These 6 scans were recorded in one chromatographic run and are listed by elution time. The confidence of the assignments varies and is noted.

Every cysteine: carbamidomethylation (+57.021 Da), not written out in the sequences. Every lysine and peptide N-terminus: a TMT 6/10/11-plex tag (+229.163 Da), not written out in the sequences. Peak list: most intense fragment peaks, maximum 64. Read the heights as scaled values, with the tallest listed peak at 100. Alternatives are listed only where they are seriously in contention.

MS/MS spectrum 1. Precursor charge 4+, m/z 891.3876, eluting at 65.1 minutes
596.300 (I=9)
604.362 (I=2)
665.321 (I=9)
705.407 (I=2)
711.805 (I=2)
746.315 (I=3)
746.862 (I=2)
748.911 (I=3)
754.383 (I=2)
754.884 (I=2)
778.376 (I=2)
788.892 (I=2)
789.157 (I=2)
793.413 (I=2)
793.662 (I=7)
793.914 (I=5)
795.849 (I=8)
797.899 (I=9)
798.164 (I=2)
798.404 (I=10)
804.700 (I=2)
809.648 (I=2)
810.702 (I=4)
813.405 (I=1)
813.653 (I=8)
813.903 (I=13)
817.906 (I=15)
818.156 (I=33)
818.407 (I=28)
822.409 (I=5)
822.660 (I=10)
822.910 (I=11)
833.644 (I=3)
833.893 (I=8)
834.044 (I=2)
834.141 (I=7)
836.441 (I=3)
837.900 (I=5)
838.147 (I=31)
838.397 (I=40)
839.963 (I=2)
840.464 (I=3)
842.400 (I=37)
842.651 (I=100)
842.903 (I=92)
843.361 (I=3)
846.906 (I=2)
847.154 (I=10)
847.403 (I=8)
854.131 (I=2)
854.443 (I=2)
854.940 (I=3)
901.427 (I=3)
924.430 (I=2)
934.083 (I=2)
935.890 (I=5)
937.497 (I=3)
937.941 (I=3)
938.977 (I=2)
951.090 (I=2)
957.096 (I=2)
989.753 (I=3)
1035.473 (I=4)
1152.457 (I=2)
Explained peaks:
ion	m/z
y3 +NNK	604.362
y4 +T	705.407
y6 +S[Phospho]Y	1035.473
y8²⁺ +KD	754.383
y9²⁺ +S	797.899
y10²⁺ +I	854.443
y11²⁺ +S[Phospho]	937.941
y18³⁺	934.083
y19³⁺ +S[Phospho]	989.753
b3 +NHD	596.300
b7	1152.457
b9²⁺ +RN	711.805
b16³⁺	843.361
y6-H3PO4	937.497
y9-H3PO4²⁺	748.911
y9-H2O²⁺	788.892
b4-H3PO4	665.321
b10-H3PO4²⁺	746.315
b11-H3PO4²⁺	795.849
b13-H3PO4²⁺	935.890
y8²⁺ 13C	754.884
y9²⁺ 13C	798.404
y10²⁺ 13C	854.940
Proposed peptides: {"NHDS[Phospho]PYERNS[Phospho]VS[Phospho]ISKDS[Phospho]YTNNK": 0.65, "NHDS[Phospho]PYERNS[Phospho]VS[Phospho]ISKDSYT[Phospho]NNK": 0.05, "NHDS[Phospho]PYERNS[Phospho]VSIS[Phospho]KDS[Phospho]YTNNK": 0.05}

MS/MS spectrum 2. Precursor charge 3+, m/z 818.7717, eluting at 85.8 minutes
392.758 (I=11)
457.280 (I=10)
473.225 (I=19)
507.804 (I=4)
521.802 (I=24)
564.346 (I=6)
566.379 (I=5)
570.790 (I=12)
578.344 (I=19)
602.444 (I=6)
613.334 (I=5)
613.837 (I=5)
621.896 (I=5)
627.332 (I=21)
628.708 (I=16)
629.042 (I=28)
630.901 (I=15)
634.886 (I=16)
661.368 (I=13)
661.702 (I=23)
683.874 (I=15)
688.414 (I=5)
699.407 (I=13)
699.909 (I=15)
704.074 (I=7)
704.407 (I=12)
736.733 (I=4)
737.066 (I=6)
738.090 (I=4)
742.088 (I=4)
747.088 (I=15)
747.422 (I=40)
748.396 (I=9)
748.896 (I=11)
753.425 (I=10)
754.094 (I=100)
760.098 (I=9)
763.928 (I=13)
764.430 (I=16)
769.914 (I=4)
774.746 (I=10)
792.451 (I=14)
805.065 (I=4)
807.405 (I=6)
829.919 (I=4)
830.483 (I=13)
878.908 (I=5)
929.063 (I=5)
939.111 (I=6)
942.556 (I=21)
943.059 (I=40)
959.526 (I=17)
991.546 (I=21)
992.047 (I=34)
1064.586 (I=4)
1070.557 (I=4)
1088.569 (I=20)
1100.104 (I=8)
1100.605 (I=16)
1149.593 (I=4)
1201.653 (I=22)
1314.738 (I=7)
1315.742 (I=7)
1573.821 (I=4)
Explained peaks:
ion	m/z
y4	473.225
y5 +K	830.483
y6 +E	959.526
y7 +E	1088.569
y8 +I	1201.653
y9 +I	1314.738
b5²⁺	570.790
b6²⁺ +I	627.332
b7²⁺ +I	683.874
b8²⁺ +E	748.396
b10²⁺ +EK	991.546
y7-H2O	1070.557
b3-H3PO4²⁺	392.758
b4-H3PO4²⁺	457.280
b5-H3PO4²⁺	521.802
b6-H3PO4²⁺	578.344
b7-H3PO4²⁺	634.886
b8-H3PO4²⁺	699.407
b9-H3PO4²⁺	763.928
b10-H3PO4²⁺	942.556
b8-H3PO4²⁺ 13C	699.909
b8²⁺ 13C	748.896
b9-H3PO4²⁺ 13C	764.430
b10-H3PO4²⁺ 13C	943.059
b10²⁺ 13C	992.047
y9 13C	1315.742
Proposed peptides: {"KQS[Phospho]EEIIEEKPEEV": 0.99}
Monoisotopic mass: 2453.2911 Da
Error: +0.9 ppm

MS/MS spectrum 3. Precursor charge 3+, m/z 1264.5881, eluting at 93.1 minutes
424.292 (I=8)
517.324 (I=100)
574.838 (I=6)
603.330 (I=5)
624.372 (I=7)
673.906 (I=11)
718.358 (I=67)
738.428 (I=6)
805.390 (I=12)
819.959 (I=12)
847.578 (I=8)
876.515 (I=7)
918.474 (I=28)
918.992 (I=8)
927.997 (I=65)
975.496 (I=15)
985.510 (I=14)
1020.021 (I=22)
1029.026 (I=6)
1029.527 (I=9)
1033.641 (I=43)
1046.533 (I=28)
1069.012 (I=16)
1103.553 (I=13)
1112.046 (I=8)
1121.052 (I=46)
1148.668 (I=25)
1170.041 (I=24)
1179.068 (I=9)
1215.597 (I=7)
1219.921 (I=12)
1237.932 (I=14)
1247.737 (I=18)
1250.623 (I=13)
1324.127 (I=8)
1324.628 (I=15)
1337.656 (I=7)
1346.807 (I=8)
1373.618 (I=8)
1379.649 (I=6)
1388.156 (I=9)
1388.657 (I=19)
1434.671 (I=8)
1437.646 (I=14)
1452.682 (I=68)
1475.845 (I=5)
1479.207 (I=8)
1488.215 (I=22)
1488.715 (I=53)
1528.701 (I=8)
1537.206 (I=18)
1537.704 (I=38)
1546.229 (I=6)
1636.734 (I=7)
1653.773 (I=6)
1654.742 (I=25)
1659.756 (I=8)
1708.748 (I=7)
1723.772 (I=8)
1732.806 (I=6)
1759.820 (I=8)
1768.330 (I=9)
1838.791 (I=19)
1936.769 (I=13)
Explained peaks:
ion	m/z
y3 +NKK	847.578
y3²⁺	424.292
y5 +GE	1033.641
y5²⁺	517.324
y6 +D	1148.668
y6²⁺	574.838
y7 +V	1247.737
y7²⁺	624.372
y8 +V	1346.807
y8²⁺	673.906
y9 +E	1475.845
y9²⁺	738.428
y10²⁺ +Y	819.959
y12²⁺ +SE	927.997
y13²⁺ +D	985.510
y14²⁺ +S[Phospho]	1069.012
y16²⁺ +SD	1170.041
y24²⁺	1537.206
b4	603.330
b5 +D	718.358
b6 +S	805.390
b7 +L	918.474
b8 +G	975.496
b9 +A	1046.533
b10 +G	1103.553
b11 +F	1250.623
b12 +S	1337.656
b13 +D	1452.682
b15 +SD	1654.742
b17 +S[Phospho]D	1936.769
y12-H2O²⁺	918.992
y14-H3PO4²⁺	1020.021
y16-H3PO4²⁺	1121.052
y20-H3PO4²⁺	1324.127
y22-H3PO4²⁺	1388.156
y24-H3PO4²⁺	1488.215
y24-NH3²⁺	1528.701
b13-H2O	1434.671
b15-H2O	1636.734
b16-H3PO4	1723.772
b17-H3PO4	1838.791
y20-H3PO4²⁺ 13C	1324.628
y22-H3PO4²⁺ 13C	1388.657
y24-H3PO4²⁺ 13C	1488.715
y24²⁺ 13C	1537.704
Proposed peptides: {"SASQDSLGAGFSDSDS[Phospho]DSEYEVVDGENKK picked at isotope +1": 0.90, "SASQDSLGAGFSDSDSDS[Phospho]EYEVVDGENKK picked at isotope +1": 0.05}
Monoisotopic mass: 3789.7351 Da
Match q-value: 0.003

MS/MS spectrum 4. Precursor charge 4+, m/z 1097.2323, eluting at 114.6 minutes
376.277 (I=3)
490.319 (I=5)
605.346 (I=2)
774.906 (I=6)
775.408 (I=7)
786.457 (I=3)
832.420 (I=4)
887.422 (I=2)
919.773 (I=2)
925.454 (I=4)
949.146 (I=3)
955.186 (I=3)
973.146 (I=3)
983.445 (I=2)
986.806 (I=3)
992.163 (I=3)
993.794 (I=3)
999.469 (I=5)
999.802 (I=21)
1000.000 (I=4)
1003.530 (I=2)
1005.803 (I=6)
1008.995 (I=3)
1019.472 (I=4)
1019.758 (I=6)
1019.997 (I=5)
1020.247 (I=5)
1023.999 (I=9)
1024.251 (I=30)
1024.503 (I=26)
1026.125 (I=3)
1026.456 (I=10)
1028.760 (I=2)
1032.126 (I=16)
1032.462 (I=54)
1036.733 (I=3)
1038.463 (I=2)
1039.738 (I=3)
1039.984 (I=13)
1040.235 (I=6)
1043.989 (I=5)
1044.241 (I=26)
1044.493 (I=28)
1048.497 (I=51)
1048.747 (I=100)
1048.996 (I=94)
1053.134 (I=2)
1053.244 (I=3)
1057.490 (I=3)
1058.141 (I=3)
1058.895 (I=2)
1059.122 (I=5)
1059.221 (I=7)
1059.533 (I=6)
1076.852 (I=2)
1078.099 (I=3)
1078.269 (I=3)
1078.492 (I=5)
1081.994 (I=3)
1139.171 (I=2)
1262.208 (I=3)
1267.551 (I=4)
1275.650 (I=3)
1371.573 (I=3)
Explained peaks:
ion	m/z
y1 +K	376.277
y2 +N	490.319
y3 +D	605.346
y9²⁺	774.906
y10²⁺ +D	832.420
y16³⁺	887.422
b7-H3PO4	1003.530
y9²⁺ 13C	775.408
Proposed peptides: {"LSFLS[Phospho]EDDDS[Phospho]DINKNES[Phospho]DDNKNENDDNK": 0.35, "LS[Phospho]FLSEDDDS[Phospho]DINKNES[Phospho]DDNKNENDDNK": 0.25}

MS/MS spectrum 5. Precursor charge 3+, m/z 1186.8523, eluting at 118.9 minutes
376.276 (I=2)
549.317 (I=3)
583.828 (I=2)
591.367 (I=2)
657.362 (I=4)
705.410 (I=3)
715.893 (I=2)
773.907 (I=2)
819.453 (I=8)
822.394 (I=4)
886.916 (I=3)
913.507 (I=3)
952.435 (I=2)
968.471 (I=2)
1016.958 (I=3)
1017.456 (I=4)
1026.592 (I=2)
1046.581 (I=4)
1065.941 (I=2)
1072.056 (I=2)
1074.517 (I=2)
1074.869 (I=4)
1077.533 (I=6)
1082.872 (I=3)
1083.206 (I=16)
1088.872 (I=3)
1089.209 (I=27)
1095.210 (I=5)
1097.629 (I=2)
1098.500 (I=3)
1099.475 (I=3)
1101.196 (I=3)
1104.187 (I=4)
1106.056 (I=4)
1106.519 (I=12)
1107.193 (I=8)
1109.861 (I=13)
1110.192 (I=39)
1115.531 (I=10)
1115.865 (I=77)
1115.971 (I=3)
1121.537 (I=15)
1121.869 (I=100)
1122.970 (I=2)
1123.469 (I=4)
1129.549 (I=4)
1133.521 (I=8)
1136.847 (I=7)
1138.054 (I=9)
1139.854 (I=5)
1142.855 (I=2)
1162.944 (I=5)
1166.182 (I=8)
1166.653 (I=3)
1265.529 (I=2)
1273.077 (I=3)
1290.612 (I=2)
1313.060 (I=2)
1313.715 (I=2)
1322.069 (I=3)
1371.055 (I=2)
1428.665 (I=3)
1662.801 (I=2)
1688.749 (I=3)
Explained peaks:
ion	m/z
y1 +K	376.276
y3 +NT	591.367
y4 +N	705.410
y5 +N	819.453
y7 +NI	1046.581
y10 +NTS[Phospho]	1428.665
y12 +ME	1688.749
b6	913.507
b7 +L	1026.592
b8 +A	1097.629
b8²⁺	549.317
b15²⁺	1065.941
b16²⁺ +N	1122.970
b9-H3PO4	1166.653
b9-H3PO4²⁺	583.828
b10-H3PO4	1313.715
b10-H3PO4²⁺	657.362
b12-H3PO4²⁺	822.394
b13-H3PO4²⁺	886.916
b14-H3PO4²⁺	952.435
b15-H3PO4²⁺	1016.958
b15-H3PO4²⁺ 13C	1017.456
b16²⁺ 13C	1123.469
Proposed peptides: {"NLRNGELAS[Phospho]FS[Phospho]YEMENTS[Phospho]NINNNTK": 0.65, "NLRNGELAS[Phospho]FS[Phospho]YEMENT[Phospho]SNINNNTK": 0.20}

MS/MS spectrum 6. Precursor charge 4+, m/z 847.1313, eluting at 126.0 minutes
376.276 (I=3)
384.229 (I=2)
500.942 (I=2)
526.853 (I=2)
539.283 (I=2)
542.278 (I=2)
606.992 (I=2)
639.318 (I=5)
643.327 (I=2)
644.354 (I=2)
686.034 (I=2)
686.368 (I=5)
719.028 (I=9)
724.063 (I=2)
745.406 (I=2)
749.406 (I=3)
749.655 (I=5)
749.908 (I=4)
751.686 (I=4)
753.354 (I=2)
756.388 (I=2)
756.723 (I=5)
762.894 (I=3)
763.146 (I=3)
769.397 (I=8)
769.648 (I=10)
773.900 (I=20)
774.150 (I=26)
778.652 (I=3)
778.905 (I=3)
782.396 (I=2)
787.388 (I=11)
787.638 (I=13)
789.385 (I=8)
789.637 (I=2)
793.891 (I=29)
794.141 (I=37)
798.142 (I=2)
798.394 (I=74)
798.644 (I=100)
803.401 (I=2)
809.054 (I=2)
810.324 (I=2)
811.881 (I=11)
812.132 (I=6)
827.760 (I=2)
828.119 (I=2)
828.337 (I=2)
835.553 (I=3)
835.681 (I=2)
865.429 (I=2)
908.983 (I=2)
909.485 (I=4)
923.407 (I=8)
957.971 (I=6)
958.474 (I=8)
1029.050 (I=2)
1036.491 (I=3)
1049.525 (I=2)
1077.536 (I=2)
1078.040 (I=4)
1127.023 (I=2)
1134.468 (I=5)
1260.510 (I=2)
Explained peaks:
ion	m/z
y1 +K	376.276
y5³⁺	384.229
y10²⁺	865.429
y12²⁺ +GQ	957.971
b7	1134.468
y5-H3PO4²⁺	526.853
y12-H3PO4²⁺	908.983
y15-H3PO4²⁺	1077.536
b3-H3PO4	542.278
b4-H3PO4	643.327
b5-H3PO4	810.324
b6-H3PO4	923.407
b7-H3PO4	1036.491
b9-H3PO4	1260.510
y12-H3PO4²⁺ 13C	909.485
y12²⁺ 13C	958.474
y15-H3PO4²⁺ 13C	1078.040
Proposed peptides: {"DQS[Phospho]TS[Phospho]IIGS[Phospho]LGQDDSFDKIS[Phospho]HK": 0.60, "DQST[Phospho]S[Phospho]IIGS[Phospho]LGQDDSFDKIS[Phospho]HK": 0.20}

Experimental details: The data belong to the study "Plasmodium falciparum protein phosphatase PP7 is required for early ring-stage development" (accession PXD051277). The specimen is from Plasmodium falciparum 3D7. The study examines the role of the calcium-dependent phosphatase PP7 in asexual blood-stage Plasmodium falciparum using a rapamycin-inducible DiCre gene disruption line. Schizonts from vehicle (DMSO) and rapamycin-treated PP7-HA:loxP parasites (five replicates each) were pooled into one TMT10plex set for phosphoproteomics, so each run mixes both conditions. Sample details: strain: 3D7 DiCre PP7-HA:loxP; material: schizonts (saponin-lysed parasite pellet); medium: RPMI 1640 with Albumax II in human erythrocytes; extract: SMOAC phosphopeptide enrichment, basic reversed-phase fractionation; tmt channels: vehicle (DMSO) vs rapamycin-induced PP7 disruption, 5 each; fraction: fraction 4. Protease for the digest: trypsin. The measurements used Orbitrap Eclipse as the mass spectrometer and CID for fragmentation.